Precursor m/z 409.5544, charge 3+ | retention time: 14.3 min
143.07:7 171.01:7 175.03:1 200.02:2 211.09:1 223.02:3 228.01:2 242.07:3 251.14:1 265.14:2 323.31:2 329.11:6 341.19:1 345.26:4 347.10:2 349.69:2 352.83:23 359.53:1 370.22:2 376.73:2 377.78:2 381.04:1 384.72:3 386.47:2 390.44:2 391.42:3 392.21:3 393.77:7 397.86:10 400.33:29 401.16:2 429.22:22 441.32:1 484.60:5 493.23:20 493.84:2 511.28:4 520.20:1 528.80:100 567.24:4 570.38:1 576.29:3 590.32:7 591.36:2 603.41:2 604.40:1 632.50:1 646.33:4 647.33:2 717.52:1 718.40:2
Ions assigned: y4++ (265.14); y6++ +EK (393.77); y7++ +A (429.22); y8++ +Q (493.23); y9++ +A (528.80); y9+++ (352.83); b2 +GL (171.01); b3 +A (242.07); b4 +Q (370.22); b8++ (397.86); y4-H2O (511.28); a2 (143.07)
First choice: GLAQAEKPEQR
Confidence in the match: 0.99
Alternatives: none in contention
Molecular formula: C51H87N17O18
Monoisotopic mass: 1225.6415 Da
Precursor error: -0.1 ppm
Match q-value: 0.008
Measured neutral mass: 1225.641 Da
Order not fixed by the main ion series: G1-L2, E6-K7, E9-R11

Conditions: Experimental condition: organism: groundwater microbial community; material: filtered groundwater biomass; setting: high-CO2 cold-water geyser groundwater; extract: SDS protein extract, in-gel tryptic digest. Protein cleavage by trypsin. Instrument = LTQ Orbitrap Elite; fragmentation = CID. The fragment scans are low resolution (about ±0.5 m/z).